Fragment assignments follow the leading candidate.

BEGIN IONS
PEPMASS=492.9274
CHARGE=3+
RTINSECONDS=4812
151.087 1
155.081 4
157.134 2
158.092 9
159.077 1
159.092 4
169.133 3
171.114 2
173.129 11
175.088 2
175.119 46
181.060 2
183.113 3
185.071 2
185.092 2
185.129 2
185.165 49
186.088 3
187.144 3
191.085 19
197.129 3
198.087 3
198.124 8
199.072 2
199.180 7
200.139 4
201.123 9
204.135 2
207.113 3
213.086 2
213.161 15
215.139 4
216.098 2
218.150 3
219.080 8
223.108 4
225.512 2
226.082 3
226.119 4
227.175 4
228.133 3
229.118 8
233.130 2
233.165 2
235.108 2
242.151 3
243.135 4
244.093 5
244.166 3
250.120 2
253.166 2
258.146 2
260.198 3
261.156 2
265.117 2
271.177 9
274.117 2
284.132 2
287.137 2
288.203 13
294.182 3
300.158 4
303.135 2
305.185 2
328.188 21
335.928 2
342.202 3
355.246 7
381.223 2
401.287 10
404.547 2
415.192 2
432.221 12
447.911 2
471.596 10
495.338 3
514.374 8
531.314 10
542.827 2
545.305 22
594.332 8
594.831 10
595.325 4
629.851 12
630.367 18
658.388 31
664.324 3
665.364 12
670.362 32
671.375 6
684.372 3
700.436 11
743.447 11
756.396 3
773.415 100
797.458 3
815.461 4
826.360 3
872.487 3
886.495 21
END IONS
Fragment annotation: 175.119 = y1 +R; 288.203 = y2 +L; 401.287 = y3 +I; 514.374 = y4 +I; 700.436 = y6 +GE; 815.461 = y7 +D; 542.827 = y9++ +LR; 594.332 = y10++ +C; 629.851 = y11++ +A; 665.364 = y12++ +A; 219.080 = b2 +M[+15.9949]A; 158.092 = y1-NH3; 271.177 = y2-NH3; 797.458 = y7-H2O; 155.081 = b2-CH4SO; 226.119 = b3-CH4SO; 191.085 = a2; 471.596 = parent-CH4SO+++; 594.831 = y10++ M+1
Leading candidate: M[+15.9949]AACLRDGEIILR
Assignment confidence: 99%
Molecular formula: C61H109N19O19S2; Calculated monoisotopic mass: 1475.7589 Da; Error: +1.0 ppm; Share of listed intensity explained: 26%; Bond coverage: 10 of 12; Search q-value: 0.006; Precursor neutral mass: 1475.760 Da; Stretches of unproven order: L5-R6, G8-E9

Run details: Cleavage enzyme: trypsin. Instrument: Q Exactive, HCD.